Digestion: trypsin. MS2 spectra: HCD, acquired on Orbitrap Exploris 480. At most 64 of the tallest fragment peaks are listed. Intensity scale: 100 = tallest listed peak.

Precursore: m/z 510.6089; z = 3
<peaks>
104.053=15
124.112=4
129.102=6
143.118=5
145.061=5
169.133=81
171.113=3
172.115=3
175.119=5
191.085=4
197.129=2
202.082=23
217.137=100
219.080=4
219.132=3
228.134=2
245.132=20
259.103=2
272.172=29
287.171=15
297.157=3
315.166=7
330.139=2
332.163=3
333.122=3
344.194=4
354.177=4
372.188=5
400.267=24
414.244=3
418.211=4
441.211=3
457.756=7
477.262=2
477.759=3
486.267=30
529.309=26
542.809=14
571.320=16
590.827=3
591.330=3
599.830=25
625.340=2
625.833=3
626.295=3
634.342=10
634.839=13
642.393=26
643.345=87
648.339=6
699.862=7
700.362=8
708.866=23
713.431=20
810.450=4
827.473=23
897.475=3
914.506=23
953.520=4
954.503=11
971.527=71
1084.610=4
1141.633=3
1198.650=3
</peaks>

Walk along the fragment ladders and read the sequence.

In neutral form, the 3+ precursor at m/z 510.6089 has a mass of 1528.805 Da.

The y-ion series, read from the C-terminus, with a start of 19.018 (water plus a proton):
y1 175.119: +156.101 = R
y2 272.172: +97.053 = P
y3 400.267: +128.095 = K
y4 529.309: +129.042 = E
y5 642.393: +113.084 = L/I
y6 713.431: +71.038 = A
y7 827.473: +114.042 = N
y8 914.506: +87.033 = S
y9 971.527: +57.021 = G
y10 1084.610: +113.083 = L/I
y11 1141.633: +57.023 = G
y12 1198.650: +57.017 = G
Remaining mass between the last y ion and MH+: 331.16 = residues not identified by this step

Beginning at a proton (1.007), read the b ions from the N-terminus:
b2 245.132: +244.125 = possibly F + P, or L/I + M (order not shown)
b3 332.163: +87.031 = S

Sequence with mass gaps: [gap 244.125]SGGLGSNALEKPR. Each L may be isoleucine.

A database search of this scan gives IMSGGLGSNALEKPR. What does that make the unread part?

244.125 Da is IM, whose residues add up to 244.125.
Peptide mass: 1528.803 Da (calculated).

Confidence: confident, 99%
Annotated peaks: 217.137 [a2]; 643.345 [y13(2+)]; 971.527 [y9]; 486.267 [y9(2+)]; 272.172 [y2]; 642.393 [y5]; 529.309 [y4]; 599.830 [y12(2+)]; 400.267 [y3]; 202.082 [int SN]; 914.506 [y8]; 708.866 [y14(2+)]; 827.473 [y7]; 713.431 [y6]; 245.132 [b2]; 571.320 [y11(2+)]; 104.053 [imm(M)]; 542.809 [y10(2+)]; 634.839 [y13-NH3(2+)]; 954.503 [y9-NH3]; 634.342 [y13-H2O(2+)]; 700.362 [y14-H2O(2+) isotope]; 699.862 [y14-H2O(2+)]; 315.166 [int SGGL]; 457.756 [y8(2+)]; 143.118 [int GL-CO]; 145.061 [int SG]; 175.119 [y1]; 372.188 [int LGSN]; 219.080 [int MS]; 1084.610 [y10]; 191.085 [int MS-CO]; 953.520 [y9-H2O]; 810.450 [y7-NH3]; 897.475 [y8-NH3]; 414.244 [y7(2+)]; 591.330 [y12-H2O(2+) isotope]; 1198.650 [y12]; 477.759 [y9-NH3(2+)]; 333.122 [int MSGG]; 1141.633 [y11]; 171.113 [int GL]; 332.163 [b3]; 590.827 [y12-H2O(2+)]; 477.262 [y9-H2O(2+)]; 228.134 [int GGL]; 330.139 [int GSNA]; 259.103 [int GSN]